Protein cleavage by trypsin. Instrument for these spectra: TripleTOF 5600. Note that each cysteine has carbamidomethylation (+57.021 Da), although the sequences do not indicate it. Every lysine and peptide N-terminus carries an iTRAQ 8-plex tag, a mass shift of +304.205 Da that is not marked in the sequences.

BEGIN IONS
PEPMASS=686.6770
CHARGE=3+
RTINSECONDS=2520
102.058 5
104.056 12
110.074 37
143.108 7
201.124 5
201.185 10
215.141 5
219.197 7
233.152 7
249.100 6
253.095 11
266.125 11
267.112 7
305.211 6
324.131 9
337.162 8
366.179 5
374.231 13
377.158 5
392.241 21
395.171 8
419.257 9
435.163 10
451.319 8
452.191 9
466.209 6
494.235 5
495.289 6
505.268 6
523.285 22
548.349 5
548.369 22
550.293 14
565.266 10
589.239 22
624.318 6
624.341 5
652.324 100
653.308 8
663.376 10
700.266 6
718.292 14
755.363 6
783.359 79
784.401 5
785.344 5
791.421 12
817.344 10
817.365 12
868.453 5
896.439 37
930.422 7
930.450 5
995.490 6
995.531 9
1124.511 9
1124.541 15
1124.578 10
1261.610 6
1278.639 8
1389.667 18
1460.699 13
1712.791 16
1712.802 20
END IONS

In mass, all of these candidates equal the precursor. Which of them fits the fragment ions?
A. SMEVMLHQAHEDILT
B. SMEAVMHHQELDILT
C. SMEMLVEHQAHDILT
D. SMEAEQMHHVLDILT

Choice C, SMEMLVEHQAHDILT. Matched b and y ion counts: 6 for A, 5 for B, 12 for C and 5 for D.

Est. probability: 0.99
Peak labels: 110.074 immonium H | 215.141 y2-H2O | 233.152 y2 | 266.125 HQ internal | 305.211 intact tag | 392.241 b1 | 494.235 VEHQ internal | 495.289 a2 | 505.268 b2-H2O | 523.285 b2 | 624.341 a3 | 652.324 b3 | 755.363 a4 | 783.359 b4 | 868.453 a5 | 896.439 b5 | 995.531 b6 | 1124.578 b7 | 1261.610 b8 | 1389.667 b9 | 1460.699 b10 | 1712.802 b12